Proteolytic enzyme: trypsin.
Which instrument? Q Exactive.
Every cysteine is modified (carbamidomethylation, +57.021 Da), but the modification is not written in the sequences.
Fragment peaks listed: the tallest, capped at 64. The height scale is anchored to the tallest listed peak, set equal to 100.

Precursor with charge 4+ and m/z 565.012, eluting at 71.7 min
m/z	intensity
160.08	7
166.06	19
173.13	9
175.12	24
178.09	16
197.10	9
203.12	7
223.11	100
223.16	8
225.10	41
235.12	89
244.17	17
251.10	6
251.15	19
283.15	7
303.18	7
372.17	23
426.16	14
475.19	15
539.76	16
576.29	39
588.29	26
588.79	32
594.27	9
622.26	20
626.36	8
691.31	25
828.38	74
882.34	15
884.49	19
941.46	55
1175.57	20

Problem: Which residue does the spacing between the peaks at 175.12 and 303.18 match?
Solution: The difference is 128.06, which corresponds to glutamine (Q), residue mass 128.06.

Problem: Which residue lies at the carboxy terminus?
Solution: Arginine, R.

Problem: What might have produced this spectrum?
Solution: SYSHFMESLPHLHDCLQR
Probability correct: 0.99

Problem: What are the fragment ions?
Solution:
  175.12 y(1)
  303.18 y(2)
  576.29 y(4)
  691.31 y(5)
  828.38 y(6)
  941.46 y(7)
  539.76 y(8)^2+
  1175.57 y(9)
  588.29 y(9)^2+
  251.10 b(2)
  475.19 b(4)
  622.26 b(5)
  882.34 b(7)
  223.11 a(2)
  594.27 a(5)
  197.10 SH-CO internal
  223.16 HL-CO internal
  225.10 SH internal
  235.12 PH internal
  251.15 HL internal
  372.17 SHF internal
  588.79 y(9)^2+ M+1

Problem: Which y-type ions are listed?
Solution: y1, y2, y4, y5, y6, y7, y8 and y9.

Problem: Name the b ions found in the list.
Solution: b2, b4, b5 and b7.

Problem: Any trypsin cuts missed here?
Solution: No site was missed.